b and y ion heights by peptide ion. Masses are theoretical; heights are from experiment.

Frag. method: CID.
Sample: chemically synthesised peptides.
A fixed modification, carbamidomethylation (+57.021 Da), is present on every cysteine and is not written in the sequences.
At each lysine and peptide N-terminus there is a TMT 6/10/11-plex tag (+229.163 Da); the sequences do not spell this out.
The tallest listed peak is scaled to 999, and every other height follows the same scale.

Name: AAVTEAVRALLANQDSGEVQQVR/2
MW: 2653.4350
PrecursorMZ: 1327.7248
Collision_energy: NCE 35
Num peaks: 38
471.313 20 b3
530.305 10 y4
572.361 10 b4
629.373 90 y5
630.302 20 y11++
701.403 40 b5
772.440 40 b6
815.437 20 y7
871.509 40 b7
876.994 50 b15++
902.469 839 y8
977.527 140 y18++
1013.542 30 b18++
1017.496 30 y9
1027.610 40 b8
1042.048 20 y19++
1063.076 20 b19++
1092.572 10 y20++
1098.647 20 b9
1127.105 50 b20++
1142.106 10 y21++
1145.555 20 y10
1177.625 20 y22++
1191.135 40 b21++
1211.731 60 b10
1240.669 60 b22++
1259.597 40 y11
1330.635 20 y12
1395.852 40 b12
1443.719 50 y13
1509.895 50 b13
1556.803 50 y14
1627.840 70 y15
1637.954 40 b14
1752.981 999 b15
1840.013 20 b16
1897.034 10 b17
1954.047 20 y18

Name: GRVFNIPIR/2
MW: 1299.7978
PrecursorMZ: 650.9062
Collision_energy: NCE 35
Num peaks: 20
287.192 46 b1
288.203 34 y2
385.256 264 y3
402.240 643 b5++
429.763 34 y7++
443.293 287 b2
458.782 218 b6++
498.340 161 y4
507.308 448 b7++
542.361 57 b3
563.850 597 b8++
612.383 161 y5
689.430 23 b4
759.451 138 y6
803.473 161 b5
858.520 482 y7
916.557 425 b6
1013.609 57 b7
1014.621 23 y8
1126.693 999 b8

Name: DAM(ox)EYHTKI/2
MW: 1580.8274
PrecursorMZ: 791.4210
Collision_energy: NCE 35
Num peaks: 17
345.197 260 b1
416.234 110 b2
489.360 280 y2
563.270 50 b3
583.807 40 y7++
590.407 410 y3
619.326 90 y8++
692.312 240 b4
725.874 999 b8++
727.466 410 y4
855.376 210 b5
890.530 370 y5
992.435 170 b6
1019.572 160 y6
1093.482 60 b7
1166.608 50 y7
1237.645 200 y8

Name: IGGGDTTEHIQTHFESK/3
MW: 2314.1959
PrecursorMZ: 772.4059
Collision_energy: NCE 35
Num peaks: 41
343.254 70 b1
376.276 150 y1
400.276 30 b2
438.742 70 y5++
457.297 20 b3
463.308 260 y2
489.266 80 y6++
514.319 40 b4
549.275 739 b9++
553.296 50 y7++
592.350 460 y3
605.817 380 b10++
609.838 210 y8++
629.346 360 b5
669.846 639 b11++
678.367 460 y9++
720.370 250 b12++
730.393 90 b6
739.419 999 y4
742.888 100 y10++
788.899 170 b13++
793.412 20 y11++
831.441 80 b7
843.936 340 y12++
862.434 270 b14++
876.478 460 y5
901.450 40 y13++
926.955 310 b15++
929.960 30 y14++
958.471 50 y15++
960.484 539 b8
970.471 90 b16++
977.525 350 y6
986.982 130 y16++
1097.542 200 b9
1105.584 240 y7
1210.627 120 b10
1218.668 50 y8
1338.685 70 b11
1355.727 10 y9
1439.733 20 b12

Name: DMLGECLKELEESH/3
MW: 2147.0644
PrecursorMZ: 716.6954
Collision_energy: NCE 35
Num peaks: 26
243.109 60 y2
345.197 60 b1
372.151 30 y3
476.238 30 b2
501.194 50 y4
550.793 30 y7++
589.322 80 b3
607.335 30 y8++
614.278 170 y5
646.343 60 b4
687.350 140 y9++
703.383 270 b8++
743.321 40 y6
751.872 20 y10++
767.904 460 b9++
775.386 120 b5
780.382 30 y11++
824.446 360 b10++
836.924 30 y12++
888.967 679 b11++
902.445 60 y13++
935.416 50 b6
953.489 999 b12++
997.005 899 b13++
1048.500 20 b7
1100.578 10 y7

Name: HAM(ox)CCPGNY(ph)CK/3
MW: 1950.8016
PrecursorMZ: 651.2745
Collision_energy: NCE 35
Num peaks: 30
268.657 20 y2++
293.154 30 b3++
367.229 40 b1
373.170 30 b4++
376.276 130 y1
390.172 20 y3++
438.266 50 b2
447.193 70 y4++
453.185 110 b5++
475.704 50 y5++
501.711 20 b6++
524.230 999 y6++
530.222 70 b7++
536.306 220 y2
585.302 130 b3
587.244 350 b8++
604.246 180 y7++
684.261 70 y8++
708.758 150 b9++
745.332 70 b4
757.779 60 y9++
779.336 170 y3
788.774 50 b10++
793.297 30 y10++
893.379 60 y4
905.363 470 b5
950.400 60 y5
1002.416 10 b6
1047.453 100 y6
1059.437 40 b7